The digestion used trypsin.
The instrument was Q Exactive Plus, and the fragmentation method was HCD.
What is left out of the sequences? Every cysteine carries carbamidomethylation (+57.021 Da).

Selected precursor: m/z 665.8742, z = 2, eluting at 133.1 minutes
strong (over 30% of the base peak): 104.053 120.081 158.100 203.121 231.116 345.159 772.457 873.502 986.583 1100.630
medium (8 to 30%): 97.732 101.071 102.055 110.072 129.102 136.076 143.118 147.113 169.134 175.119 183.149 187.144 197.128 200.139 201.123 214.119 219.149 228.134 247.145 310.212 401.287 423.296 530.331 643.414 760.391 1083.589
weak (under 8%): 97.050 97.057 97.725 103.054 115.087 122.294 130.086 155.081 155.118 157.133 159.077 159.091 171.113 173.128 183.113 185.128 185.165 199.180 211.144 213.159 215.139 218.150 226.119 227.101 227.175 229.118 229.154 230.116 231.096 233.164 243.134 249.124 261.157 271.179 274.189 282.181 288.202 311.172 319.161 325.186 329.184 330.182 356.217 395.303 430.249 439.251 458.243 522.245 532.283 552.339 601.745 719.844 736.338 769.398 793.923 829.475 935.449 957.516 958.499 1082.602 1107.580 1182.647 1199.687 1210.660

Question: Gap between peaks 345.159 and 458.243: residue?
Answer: The gap equals 113.084 and corresponds to leucine or isoleucine (L/I), which has a residue mass of 113.084.

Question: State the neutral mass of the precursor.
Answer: Take the m/z, subtract 1.00728, multiply what remains by 2, and you get 1329.734 Da.

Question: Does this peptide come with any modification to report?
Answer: No reportable modification.

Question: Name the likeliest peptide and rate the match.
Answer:
- MVNLTELELIR | 99%

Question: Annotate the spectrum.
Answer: 102.06 (immonium E); 104.05 (immonium M); 175.12 (y1); 187.14 (internal-LT-CO); 197.13 (internal-LT-H2O); 199.18 (internal-LI-CO); 200.14 (internal-NL-CO); 203.12 (a2); 214.12 (internal-VN); 215.14 (internal-LT); 227.18 (internal-LI); 228.13 (internal-NL); 231.10 (internal-TE); 231.12 (b2); 243.13 (internal-EL); 271.18 (y2-NH3); 288.20 (y2); 311.17 (internal-NLT-H2O); 329.18 (internal-NLT); 345.16 (b3); 356.22 (internal-LEL); 401.29 (y3); 430.25 (a4); 458.24 (b4); 530.33 (y4); 643.41 (y5); 772.46 (y6); 873.50 (y7); 986.58 (y8); 1100.63 (y9)

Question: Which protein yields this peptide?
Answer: Volume-regulated anion channel subunit LRRC8A (Lrrc8a, Q80WG5), residues 590 to 600.